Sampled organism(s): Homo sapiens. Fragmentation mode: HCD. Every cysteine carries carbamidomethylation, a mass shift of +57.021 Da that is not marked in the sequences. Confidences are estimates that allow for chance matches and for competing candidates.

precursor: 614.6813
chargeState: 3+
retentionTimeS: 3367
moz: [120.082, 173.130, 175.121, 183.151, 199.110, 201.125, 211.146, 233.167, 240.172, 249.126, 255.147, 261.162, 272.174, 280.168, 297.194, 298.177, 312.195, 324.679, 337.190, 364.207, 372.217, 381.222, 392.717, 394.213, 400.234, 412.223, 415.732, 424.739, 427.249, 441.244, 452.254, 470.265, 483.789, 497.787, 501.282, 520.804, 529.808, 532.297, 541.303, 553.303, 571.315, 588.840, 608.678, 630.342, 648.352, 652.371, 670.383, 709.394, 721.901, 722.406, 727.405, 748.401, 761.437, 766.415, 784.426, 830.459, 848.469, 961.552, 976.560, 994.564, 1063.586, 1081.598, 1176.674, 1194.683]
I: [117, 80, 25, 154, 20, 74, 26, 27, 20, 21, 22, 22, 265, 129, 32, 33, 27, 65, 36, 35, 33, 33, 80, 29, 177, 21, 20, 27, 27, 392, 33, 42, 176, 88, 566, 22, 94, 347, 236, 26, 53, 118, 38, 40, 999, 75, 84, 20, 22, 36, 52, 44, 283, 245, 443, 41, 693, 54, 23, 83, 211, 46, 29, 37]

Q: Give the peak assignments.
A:
- 120.082: imm. F
- 173.130: int LS-CO
- 175.121: y1
- 183.151: int PL-CO
- 199.110: b2
- 201.125: int LS
- 211.146: int PL
- 233.167: int LF-CO
- 249.126: int FT
- 255.147: y2-NH3
- 261.162: int LF
- 272.174: y2
- 280.168: int PLS-H2O
- 298.177: int PLS
- 312.195: b3
- 324.679: y5^2
- 372.217: y6-H2O^2
- 381.222: y6^2
- 400.234: y3
- 415.732: y7-H2O^2
- 424.739: y7^2
- 452.254: b5-H2O
- 470.265: b5
- 501.282: y4
- 520.804: y9-H2O^2
- 529.808: y9^2
- 553.303: b6-H2O
- 571.315: b6
- 608.678: prec-H2O^3
- 630.342: y5-H2O
- 648.352: y5
- 652.371: b7-H2O
- 670.383: b7
- 709.394: b8-H2O
- 722.406: y14^2
- 727.405: b8
- 761.437: y6
- 766.415: b9-H2O
- 784.426: b9
- 830.459: y7-H2O
- 848.469: y7
- 961.552: y8
- 976.560: b11-H2O
- 994.564: b11
- 1063.586: b12-H2O
- 1081.598: b12
- 1176.674: b13-H2O
- 1194.683: b13

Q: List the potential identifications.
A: TPLSATVGGPISLFTQPR
Confidence: very high, 98%